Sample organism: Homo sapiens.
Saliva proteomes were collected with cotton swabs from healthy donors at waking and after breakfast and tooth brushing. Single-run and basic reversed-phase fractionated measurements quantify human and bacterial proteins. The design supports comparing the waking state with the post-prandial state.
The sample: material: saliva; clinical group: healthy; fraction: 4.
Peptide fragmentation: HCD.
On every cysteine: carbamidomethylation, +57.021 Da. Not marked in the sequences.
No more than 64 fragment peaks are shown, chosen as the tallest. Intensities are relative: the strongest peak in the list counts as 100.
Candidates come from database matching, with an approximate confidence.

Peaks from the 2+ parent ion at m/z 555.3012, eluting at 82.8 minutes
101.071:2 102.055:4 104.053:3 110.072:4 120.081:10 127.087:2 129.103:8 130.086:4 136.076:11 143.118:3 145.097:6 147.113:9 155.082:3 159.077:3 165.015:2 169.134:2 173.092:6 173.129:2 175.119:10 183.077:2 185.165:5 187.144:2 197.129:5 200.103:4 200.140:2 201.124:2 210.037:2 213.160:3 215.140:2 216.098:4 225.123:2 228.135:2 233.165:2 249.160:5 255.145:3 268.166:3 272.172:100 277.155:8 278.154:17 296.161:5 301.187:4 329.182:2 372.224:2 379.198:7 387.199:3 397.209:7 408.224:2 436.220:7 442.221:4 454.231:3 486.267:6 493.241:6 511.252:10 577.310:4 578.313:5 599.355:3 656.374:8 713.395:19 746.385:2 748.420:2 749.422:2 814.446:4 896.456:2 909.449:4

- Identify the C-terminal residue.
  R, arginine.

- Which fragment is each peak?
  * 101.07 = imm(Q)
* 145.10 = int(AT-CO)
* 155.08 = int(AT-H2O)
* 159.08 = int(TG)
* 173.09 = int(AT)
* 175.12 = y1
* 185.17 = int(IV-CO)
* 197.13 = a2
* 213.16 = int(IV)
* 216.10 = int(TGG)
* 225.12 = b2
* 228.14 = int(GGI)
* 255.15 = y2-NH3
* 268.17 = a3
* 272.17 = y2
* 296.16 = b3
* 329.18 = int(TGGI)
* 379.20 = b4-H2O
* 387.20 = y3
* 397.21 = b4
* 436.22 = b5-H2O
* 454.23 = b5
* 486.27 = y4
* 493.24 = b6-H2O
* 511.25 = b6
* 599.36 = y5
* 656.37 = y6
* 713.40 = y7
* 814.45 = y8

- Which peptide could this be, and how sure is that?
  (-17.03)-QLATGGIVDPR, probability 99%

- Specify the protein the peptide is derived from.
  Plectin (PLEC, Q15149), residues 3940 to 3950.